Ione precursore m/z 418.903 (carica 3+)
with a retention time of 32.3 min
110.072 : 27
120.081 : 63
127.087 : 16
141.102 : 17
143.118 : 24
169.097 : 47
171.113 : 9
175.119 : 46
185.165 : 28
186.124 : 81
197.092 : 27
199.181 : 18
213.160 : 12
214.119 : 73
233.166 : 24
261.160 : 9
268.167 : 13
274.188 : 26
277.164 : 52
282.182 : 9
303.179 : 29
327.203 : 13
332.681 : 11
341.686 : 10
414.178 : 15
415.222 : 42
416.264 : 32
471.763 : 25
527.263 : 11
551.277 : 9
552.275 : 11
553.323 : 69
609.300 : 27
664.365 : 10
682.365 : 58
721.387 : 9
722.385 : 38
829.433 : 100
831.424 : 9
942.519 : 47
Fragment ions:
110.072: Imm-H
120.081: Imm-F
175.119: y1
185.165: int VL-CO
186.124: a2
197.092: b2-NH3
213.160: int VL
214.119: b2
233.166: int LF-CO
261.160: int LF
277.164: y4^2+
303.179: y2
327.203: int NVL
332.681: y5-H2O^2+
341.686: y5^2+
414.178: int FEH
415.222: y6^2+
416.264: y3
471.763: y7^2+
527.263: int LFEH
553.323: y4
682.365: y5
829.433: y6
942.519: y7
Candidate: VNVLFEHIQR [almost certain]
Monoisotopic mass: 1253.6881 Da
Bonds covered: 8 of 9
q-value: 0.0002
Neutral mass: 1253.687 Da
Residues the ladder does not order: V1-N2

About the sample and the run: enzyme=trypsin. Tandem mass spectra were obtained by HCD.